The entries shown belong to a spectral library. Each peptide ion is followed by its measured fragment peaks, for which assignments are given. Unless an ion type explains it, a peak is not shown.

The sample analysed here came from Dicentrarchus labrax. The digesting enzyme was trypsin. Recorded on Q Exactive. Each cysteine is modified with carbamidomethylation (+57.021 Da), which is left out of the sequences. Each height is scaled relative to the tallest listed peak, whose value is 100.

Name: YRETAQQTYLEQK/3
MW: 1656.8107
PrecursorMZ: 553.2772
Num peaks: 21
129.102 26 y1-H2O
136.076 68 imm Y
147.113 21 y1
257.161 28 y2-H2O
258.145 49 y2-NH3
275.172 15 y2
320.170 23 b2
386.203 41 y3-H2O
404.213 24 y3
517.298 43 y4
532.251 35 b4-H2O
550.260 31 b4
593.304 30 a5
603.286 15 b5-H2O
621.297 100 b5
680.361 50 y5
721.361 27 a6
749.355 75 b6
781.407 45 y6
892.437 25 y7-NH3
960.454 20 b8-H2O
Posterior probability: 0.99

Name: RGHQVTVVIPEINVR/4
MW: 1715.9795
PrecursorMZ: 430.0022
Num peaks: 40
158.092 5 y1-NH3
173.128 9 int VT-CO
175.119 25 y1
186.124 4 int NV-CO
199.108 21 int PE-CO
201.123 6 int VT
214.118 4 int NV
227.102 25 int PE
228.134 6 int QV
240.127 12 b4++
257.161 4 y2-NH3
274.187 7 y2
289.661 18 b5++
331.180 100 b6-H2O++
340.185 45 b6++
351.188 10 b3
355.202 5 y6-H2O++
364.208 28 y6++
371.204 7 y3-NH3
380.713 37 b7-H2O++
388.230 26 y3
389.719 33 b7++
439.254 11 b8++
479.247 8 b4
484.287 4 y4-NH3
501.314 63 y4
550.320 3 a5
578.316 6 b5
612.346 10 y5-H2O
630.356 48 y5
661.351 16 b6-H2O
679.363 14 b6
710.385 5 y6-NH3
727.408 80 y6
750.435 15 a7
778.431 43 b7
849.503 16 a8
877.500 29 b8
962.589 3 a9
990.582 3 b9
Posterior probability: 0.99